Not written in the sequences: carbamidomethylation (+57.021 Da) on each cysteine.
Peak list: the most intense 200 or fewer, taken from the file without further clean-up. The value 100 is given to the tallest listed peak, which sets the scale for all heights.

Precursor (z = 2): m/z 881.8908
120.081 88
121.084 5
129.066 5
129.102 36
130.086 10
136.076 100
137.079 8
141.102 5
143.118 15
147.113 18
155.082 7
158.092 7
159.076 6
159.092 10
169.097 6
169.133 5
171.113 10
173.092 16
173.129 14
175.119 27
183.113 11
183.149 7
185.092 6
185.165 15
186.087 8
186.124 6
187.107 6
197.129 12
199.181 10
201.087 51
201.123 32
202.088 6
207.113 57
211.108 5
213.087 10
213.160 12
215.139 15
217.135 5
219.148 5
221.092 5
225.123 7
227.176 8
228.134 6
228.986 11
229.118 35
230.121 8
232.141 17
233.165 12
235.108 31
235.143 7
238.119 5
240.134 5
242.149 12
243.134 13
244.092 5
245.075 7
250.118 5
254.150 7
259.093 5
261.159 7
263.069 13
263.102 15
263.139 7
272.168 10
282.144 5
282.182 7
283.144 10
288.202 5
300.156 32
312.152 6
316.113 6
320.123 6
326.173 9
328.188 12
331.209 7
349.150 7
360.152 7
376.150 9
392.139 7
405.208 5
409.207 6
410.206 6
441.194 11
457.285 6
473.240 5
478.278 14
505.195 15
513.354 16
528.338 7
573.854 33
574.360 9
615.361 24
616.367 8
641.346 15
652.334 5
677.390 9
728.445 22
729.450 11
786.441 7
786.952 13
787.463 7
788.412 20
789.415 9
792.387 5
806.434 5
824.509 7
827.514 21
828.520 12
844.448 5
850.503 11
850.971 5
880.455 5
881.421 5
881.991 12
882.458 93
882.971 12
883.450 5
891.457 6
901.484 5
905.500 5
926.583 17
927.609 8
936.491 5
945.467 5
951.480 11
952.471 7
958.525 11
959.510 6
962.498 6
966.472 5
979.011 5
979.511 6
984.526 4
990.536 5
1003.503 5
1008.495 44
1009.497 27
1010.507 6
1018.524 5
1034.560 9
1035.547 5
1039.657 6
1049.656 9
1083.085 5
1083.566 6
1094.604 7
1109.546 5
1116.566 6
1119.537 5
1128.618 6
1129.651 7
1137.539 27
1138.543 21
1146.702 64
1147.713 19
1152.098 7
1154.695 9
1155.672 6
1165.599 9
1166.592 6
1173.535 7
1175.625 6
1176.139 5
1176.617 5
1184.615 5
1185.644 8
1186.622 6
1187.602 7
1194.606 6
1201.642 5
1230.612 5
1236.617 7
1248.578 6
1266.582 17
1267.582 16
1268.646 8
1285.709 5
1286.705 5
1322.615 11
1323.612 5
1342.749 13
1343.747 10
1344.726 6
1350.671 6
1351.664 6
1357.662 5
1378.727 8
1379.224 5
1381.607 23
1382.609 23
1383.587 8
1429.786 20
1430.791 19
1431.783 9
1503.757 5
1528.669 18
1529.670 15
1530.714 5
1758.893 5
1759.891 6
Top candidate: AYFDEEGYFYFVGR (99%)
Chemical formula: C86H107N17O24 | Theoretical neutral mass: 1761.7675 Da | Error: -0.2 ppm | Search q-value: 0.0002 | Observed mass: 1761.767 Da
Peak annotations: 120.08 immonium F, 121.08 immonium F M+1, 136.08 immonium Y, 137.08 immonium Y M+1, 158.09 y1-NH3, 175.12 y1, 207.11 a2, 232.14 y2, 235.11 b2, 316.11 internal-EEG, 331.21 y3, 410.21 internal-YFV, 478.28 y4, 641.35 y5, 788.41 y6, 789.42 y6 M+1, 951.48 y7, 1008.50 y8, 1009.50 y8 M+1, 1010.51 y8 M+2, 1119.54 y9-H2O, 1137.54 y9, 1138.54 y9 M+1, 1248.58 y10-H2O, 1266.58 y10, 1267.58 y10 M+1, 1381.61 y11, 1382.61 y11 M+1, 1528.67 y12, 1529.67 y12 M+1
Likely also present: ELGLNAMEVEFVQGVK, charge 2, m/z 881.96; its peaks: 147.11 y1, 243.13 b2, 300.16 b3, 1034.56 y9, 1165.60 y10, 1350.67 y12

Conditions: Recorded for this sample: organism: Metallosphaera javensis; material: whole cells; treatment: none (host monoculture). Proteolytic enzyme: trypsin. Acquired on Orbitrap Exploris 480 with HCD.